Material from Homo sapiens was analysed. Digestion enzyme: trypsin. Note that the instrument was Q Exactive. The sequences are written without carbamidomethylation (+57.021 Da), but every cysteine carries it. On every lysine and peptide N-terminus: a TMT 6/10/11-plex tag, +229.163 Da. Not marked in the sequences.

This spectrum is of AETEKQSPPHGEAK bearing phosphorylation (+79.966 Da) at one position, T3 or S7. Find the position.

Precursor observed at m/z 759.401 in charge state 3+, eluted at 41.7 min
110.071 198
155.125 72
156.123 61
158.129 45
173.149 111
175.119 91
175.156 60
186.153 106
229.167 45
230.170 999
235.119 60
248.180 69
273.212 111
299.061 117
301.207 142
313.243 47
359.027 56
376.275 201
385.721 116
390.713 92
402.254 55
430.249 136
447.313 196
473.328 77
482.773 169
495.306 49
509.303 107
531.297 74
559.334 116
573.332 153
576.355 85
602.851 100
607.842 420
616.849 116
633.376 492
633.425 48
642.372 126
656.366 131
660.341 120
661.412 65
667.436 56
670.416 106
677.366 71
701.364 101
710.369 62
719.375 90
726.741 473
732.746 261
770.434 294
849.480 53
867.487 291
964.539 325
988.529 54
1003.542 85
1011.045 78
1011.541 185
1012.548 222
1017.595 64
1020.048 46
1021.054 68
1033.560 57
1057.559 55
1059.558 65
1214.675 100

The modified site is S7, giving AETEKQS[Phospho]PPHGEAK. The modification must be on S7, not on T3, to fit b5++ at 509.303, b6++ at 573.332 and b4+ at 660.341.

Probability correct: 0.99
Annotated peaks: imm(H) (110.071) | cleaved tag (230.170) | int. PH (235.119) | a1+ (273.212) | b1+ (301.207) | y1+ (376.275) | y5++ (385.721) | a2+ (402.254) | b2+ (430.249) | y2+ (447.313) | y7++ (482.773) | b5++ (509.303) | b3+ (531.297) | b6++ (573.332) | y3+ (576.355) | b7-H3PO4++ (607.842) | y4+ (633.376) | b8-H3PO4++ (656.366) | b4+ (660.341) | parent-H3PO4+++ (726.741) | y5+ (770.434) | y6-H2O+ (849.480) | y6+ (867.487) | y7+ (964.539) | b5+ (1017.595) | y8-H3PO4+ (1033.560) | b7-H3PO4+ (1214.675)